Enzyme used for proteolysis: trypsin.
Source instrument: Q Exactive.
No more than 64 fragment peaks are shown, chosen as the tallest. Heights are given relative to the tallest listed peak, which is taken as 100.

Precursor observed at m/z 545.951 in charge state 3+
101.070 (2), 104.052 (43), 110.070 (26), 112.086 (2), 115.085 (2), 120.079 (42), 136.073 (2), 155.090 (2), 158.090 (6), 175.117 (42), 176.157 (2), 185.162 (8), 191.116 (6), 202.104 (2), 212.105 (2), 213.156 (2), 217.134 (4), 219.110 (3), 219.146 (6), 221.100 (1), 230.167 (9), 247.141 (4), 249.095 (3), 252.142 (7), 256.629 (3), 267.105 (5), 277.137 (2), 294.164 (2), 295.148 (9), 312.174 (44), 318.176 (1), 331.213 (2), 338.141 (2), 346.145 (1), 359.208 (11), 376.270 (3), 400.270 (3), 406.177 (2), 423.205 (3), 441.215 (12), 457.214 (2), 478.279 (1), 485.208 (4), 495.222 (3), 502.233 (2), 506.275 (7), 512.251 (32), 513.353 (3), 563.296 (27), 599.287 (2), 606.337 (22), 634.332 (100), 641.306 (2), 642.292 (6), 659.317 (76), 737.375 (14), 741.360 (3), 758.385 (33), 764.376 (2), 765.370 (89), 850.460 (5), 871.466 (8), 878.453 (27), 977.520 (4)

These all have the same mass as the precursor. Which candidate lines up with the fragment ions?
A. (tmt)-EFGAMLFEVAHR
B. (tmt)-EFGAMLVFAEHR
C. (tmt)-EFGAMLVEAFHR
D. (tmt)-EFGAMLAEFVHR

(tmt)-EFGAMLVFAEHR, labeled B. Matching the b and y ions to the spectrum gives 10 for A, 15 for B, 12 for C and 10 for D.

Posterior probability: 99%
Explained peaks: 104.05 imm M; 110.07 imm H; 112.09 imm R-NH3; 120.08 imm F; 158.09 y1-NH3; 175.12 y1; 185.16 int LV-CO; 191.12 int FA-CO; 212.11 y3-H2O(2+); 213.16 int LV; 219.11 int FA; 219.15 int VF-CO; 230.17 intact tag; 247.14 int VF; 249.10 int EH-H2O; 256.63 y4(2+); 267.11 int EH; 294.16 y2-H2O; 295.15 y2-NH3; 312.17 y2; 318.18 int VFA; 331.21 a1; 338.14 int AEH; 359.21 b1; 423.21 y3-H2O; 441.22 y3; 478.28 a2; 485.21 int FAEH; 495.22 y4-NH3; 506.28 b2; 512.25 y4; 563.30 b3; 606.34 a4; 634.33 b4; 641.31 y5-H2O; 642.29 y5-NH3; 659.32 y5; 737.38 a5; 741.36 y6-NH3; 758.39 y6; 765.37 b5; 850.46 a6; 871.47 y7; 878.45 b6; 977.52 b7